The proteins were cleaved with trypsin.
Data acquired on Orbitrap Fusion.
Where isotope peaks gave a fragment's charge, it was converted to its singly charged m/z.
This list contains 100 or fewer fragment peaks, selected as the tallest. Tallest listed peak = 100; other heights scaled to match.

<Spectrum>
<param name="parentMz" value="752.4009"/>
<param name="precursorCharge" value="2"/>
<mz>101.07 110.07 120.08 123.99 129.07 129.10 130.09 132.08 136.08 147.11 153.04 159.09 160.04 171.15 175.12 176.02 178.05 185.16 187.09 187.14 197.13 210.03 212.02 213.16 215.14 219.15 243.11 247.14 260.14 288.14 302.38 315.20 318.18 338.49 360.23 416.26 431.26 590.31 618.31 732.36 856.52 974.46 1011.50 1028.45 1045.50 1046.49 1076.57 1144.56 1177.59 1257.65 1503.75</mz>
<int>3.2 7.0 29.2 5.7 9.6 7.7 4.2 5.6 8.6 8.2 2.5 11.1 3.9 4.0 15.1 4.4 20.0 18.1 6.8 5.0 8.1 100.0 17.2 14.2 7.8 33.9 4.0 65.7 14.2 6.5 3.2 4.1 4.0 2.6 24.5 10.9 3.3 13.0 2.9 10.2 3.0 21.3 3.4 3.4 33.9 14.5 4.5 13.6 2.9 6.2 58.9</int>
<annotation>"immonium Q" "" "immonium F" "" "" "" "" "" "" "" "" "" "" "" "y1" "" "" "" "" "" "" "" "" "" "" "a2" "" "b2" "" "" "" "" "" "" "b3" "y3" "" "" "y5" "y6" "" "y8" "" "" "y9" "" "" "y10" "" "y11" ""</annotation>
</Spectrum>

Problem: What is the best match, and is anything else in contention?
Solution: FVLVANQNSDQLR
How sure: 99%
Could also be: none

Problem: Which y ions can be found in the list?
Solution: y1, y3, y5, y6, y8, y9, y10 and y11.

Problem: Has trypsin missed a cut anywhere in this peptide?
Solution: No.

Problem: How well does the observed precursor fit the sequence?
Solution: Error +2.1 ppm vs. calculated m/z 752.3993.